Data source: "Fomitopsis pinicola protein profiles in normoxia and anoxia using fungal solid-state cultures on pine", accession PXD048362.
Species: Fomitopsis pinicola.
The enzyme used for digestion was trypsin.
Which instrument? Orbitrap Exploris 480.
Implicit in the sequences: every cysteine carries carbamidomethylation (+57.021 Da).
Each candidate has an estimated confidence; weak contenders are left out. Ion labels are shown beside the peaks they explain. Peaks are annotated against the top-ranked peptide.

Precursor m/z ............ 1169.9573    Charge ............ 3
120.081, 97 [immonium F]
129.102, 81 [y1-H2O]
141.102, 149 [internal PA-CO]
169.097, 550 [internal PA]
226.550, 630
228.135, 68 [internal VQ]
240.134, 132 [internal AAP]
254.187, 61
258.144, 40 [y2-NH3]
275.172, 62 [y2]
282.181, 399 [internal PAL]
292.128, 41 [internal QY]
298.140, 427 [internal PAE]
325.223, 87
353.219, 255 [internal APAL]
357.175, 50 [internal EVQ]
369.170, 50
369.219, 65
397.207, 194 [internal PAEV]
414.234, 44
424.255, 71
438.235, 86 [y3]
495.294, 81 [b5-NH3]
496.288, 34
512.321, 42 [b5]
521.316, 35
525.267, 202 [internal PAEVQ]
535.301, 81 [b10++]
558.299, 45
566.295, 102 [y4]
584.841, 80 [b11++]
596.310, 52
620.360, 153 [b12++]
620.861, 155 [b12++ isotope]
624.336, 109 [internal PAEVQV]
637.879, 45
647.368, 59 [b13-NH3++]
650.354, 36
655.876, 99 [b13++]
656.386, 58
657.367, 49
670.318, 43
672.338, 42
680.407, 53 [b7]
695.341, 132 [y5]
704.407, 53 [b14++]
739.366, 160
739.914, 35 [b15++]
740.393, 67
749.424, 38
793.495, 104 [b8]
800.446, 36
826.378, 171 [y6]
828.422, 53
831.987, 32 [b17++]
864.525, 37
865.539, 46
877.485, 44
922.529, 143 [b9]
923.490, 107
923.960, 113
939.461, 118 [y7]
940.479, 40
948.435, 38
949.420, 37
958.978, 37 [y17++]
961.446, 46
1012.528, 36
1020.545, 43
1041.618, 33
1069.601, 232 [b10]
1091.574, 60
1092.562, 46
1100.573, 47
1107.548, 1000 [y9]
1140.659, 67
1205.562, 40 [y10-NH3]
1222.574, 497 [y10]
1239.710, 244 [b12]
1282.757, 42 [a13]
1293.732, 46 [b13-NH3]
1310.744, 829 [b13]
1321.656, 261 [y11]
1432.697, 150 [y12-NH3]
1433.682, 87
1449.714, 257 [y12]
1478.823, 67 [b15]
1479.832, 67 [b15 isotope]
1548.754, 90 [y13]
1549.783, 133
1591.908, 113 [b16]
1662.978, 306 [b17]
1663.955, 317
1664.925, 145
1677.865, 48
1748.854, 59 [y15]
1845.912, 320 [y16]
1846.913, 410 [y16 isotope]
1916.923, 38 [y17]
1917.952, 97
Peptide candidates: {"KLVGNPALEFVAAPALAPAEVQVDPALMEQYQK": "99%"}
PTMs: none
Calculated monoisotopic mass: 3506.8483 Da
Precursor error: +0.5 ppm
Bonds covered: 24 of 32
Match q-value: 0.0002
Neutral mass: 3506.850 Da